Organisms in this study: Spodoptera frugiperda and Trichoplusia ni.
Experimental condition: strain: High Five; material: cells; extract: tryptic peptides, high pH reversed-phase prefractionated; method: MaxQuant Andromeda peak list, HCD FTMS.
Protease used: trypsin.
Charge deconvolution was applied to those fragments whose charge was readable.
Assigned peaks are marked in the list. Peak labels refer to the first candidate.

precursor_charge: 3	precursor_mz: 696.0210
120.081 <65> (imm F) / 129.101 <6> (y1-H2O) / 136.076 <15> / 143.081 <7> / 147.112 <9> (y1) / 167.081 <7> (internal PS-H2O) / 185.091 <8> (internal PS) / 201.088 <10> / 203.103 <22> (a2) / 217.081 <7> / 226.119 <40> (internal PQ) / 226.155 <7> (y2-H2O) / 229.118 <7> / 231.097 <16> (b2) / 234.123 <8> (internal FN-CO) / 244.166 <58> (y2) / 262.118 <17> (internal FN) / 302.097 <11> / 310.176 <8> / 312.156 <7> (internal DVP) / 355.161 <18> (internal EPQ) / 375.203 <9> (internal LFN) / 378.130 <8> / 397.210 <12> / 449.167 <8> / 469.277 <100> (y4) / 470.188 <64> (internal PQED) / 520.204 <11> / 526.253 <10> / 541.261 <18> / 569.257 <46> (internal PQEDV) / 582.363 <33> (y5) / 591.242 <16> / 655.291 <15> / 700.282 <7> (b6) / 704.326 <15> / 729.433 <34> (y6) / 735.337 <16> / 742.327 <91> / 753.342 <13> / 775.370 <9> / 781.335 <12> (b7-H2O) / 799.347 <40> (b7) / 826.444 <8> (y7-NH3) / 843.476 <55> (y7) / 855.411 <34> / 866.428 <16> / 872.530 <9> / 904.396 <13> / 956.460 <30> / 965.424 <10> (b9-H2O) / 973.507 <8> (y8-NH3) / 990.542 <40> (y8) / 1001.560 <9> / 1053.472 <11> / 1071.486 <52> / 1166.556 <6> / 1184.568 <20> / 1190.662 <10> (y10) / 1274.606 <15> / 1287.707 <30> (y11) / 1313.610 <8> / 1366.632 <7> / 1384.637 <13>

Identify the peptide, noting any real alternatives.
TEPQEDVPSLFNFLPQPK (0.99)

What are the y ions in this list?
y1, y2, y4, y5, y6, y7, y8, y10 and y11.

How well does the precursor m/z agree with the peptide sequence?
m/z calculated: 696.0212. Resulting error: -0.3 ppm.